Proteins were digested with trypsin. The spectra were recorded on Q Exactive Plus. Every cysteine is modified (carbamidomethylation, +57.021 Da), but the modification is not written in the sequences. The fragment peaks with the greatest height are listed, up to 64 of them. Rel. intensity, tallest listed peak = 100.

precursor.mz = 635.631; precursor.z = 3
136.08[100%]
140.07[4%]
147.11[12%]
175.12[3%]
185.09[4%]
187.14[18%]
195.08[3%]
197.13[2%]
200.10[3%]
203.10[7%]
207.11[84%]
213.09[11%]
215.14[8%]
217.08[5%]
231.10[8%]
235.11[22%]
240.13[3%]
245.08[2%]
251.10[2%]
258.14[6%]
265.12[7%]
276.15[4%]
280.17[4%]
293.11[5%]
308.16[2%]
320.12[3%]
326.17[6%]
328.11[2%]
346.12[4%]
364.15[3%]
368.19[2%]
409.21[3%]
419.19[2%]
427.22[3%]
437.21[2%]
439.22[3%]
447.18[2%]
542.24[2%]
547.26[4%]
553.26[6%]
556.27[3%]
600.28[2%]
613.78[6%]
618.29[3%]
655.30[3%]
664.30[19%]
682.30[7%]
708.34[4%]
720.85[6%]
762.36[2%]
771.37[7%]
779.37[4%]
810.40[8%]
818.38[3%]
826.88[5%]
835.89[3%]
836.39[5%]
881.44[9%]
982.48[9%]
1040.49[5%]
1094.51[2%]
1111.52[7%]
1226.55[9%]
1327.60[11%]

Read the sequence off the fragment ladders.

Converting the precursor at m/z 635.631 (3+) to neutral mass gives 1903.871 Da.

y ladder from the C-terminus, baseline water + proton = 19.018:
y1 147.11: +128.09 = K
y2 276.15: +129.04 = E
y3 439.22: +163.07 = Y
y4 553.26: +114.04 = N
y5 682.30: +129.04 = E
y6 810.40: +128.10 = K
y7 881.44: +71.04 = A
y8 982.48: +101.04 = T
y9 1111.52: +129.04 = E
y10 1226.55: +115.03 = D
y11 1327.60: +101.05 = T
The gap from the last y ion to the whole peptide (MH+) is 577.28, which corresponds to a gap, not read here

b series | from N-terminus | start H+ (1.007):
b2 235.11: +234.10 = possibly A + Y, or F + S, or H + P (order not shown)
b3 364.15: +129.04 = E

Between the cleavages of b 364.15 and y 1327.60, by the precursor mass: 214.14 = possibly L/I + T (order not shown)

These steps get as far as [234.10]E[214.14]TDETAKENYEK, leaving the gaps open.

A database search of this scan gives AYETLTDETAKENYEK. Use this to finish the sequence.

Gap 234.10 -> AY (234.100)
Gap 214.14 -> TL (214.132)
Peptide mass: 1903.869 Da (calculated).

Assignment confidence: very strong, 99%
Labelled peaks:
136.08 imm Y
147.11 y1+
187.14 int TL-CO
197.13 int TL-H2O
203.10 int ET-CO
207.11 a2+
213.09 int ET-H2O
215.14 int TL
217.08 int TD
231.10 int ET
235.11 b2+
245.08 int DE
258.14 y2-H2O+
265.12 int YE-CO
276.15 y2+
293.11 int YE
328.11 int TDE-H2O
346.12 int TDE
364.15 b3+
439.22 y3+
547.26 y9-H2O++
553.26 y4+
556.27 y9++
613.78 y10++
655.30 y11-H2O++
664.30 y11++
682.30 y5+
720.85 y12++
762.36 y13-H2O++
771.37 y13++
810.40 y6+
826.88 y14-H2O++
835.89 y14++
836.39 y14++ 13C
881.44 y7+
982.48 y8+
1111.52 y9+
1226.55 y10+
1327.60 y11+